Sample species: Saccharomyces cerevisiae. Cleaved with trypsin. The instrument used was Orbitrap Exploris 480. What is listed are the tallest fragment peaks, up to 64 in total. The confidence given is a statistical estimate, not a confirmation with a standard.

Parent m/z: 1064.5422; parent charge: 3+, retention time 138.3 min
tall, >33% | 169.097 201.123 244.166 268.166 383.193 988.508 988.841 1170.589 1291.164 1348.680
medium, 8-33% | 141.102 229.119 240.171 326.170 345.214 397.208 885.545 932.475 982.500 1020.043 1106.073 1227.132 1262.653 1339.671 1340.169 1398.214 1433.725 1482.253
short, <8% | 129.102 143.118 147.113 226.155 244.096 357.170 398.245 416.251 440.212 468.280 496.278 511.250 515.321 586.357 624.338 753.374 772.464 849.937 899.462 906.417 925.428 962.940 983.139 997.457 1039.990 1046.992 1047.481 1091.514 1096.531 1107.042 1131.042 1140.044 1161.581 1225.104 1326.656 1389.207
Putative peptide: DIPAVN[+0.9840]GAIEGDQIVYRDYTDISVAVATPK 99%
PTMs: deamidation on N6; Bonds covered: 20 of 29; From protein: Dihydrolipoyllysine-residue succinyltransferase component of 2-oxoglutarate dehydrogenase complex, mitochondrial (KGD2, P19262); Position in protein: 307-336; Species: Saccharomyces cerevisiae; Precursor neutral mass: 3190.605 Da
Labelled peaks:
129.102	y(1)-H2O
141.102	internal PA-CO
147.113	y(1)
169.097	internal PA
201.123	a(2)
226.155	y(2)-H2O
229.119	b(2)
244.166	y(2)
268.166	internal PAV
326.170	b(3)
345.214	y(3)
383.193	internal PAVN[+0.9840]
397.208	b(4)
398.245	y(4)-H2O
416.251	y(4)
440.212	internal PAVN[+0.9840]G
468.280	a(5)
496.278	b(5)
511.250	internal PAVN[+0.9840]GA
515.321	y(5)
586.357	y(6)
624.338	y(12)-NH3++
772.464	y(8)
849.937	y(15)++
885.545	y(9)
988.508	y(28)+++
988.841	y(28)+++ iso1
1020.043	y(18)++
1096.531	b(20)++
1106.073	y(20)++
1161.581	y(21)-H2O++
1170.589	y(21)++
1227.132	y(22)++
1262.653	y(23)++
1291.164	y(24)++
1339.671	y(25)-H2O++
1340.169	y(25)-NH3++
1348.680	y(25)++
1389.207	y(26)-H2O++
1398.214	y(26)++
1433.725	y(27)++
1482.253	y(28)++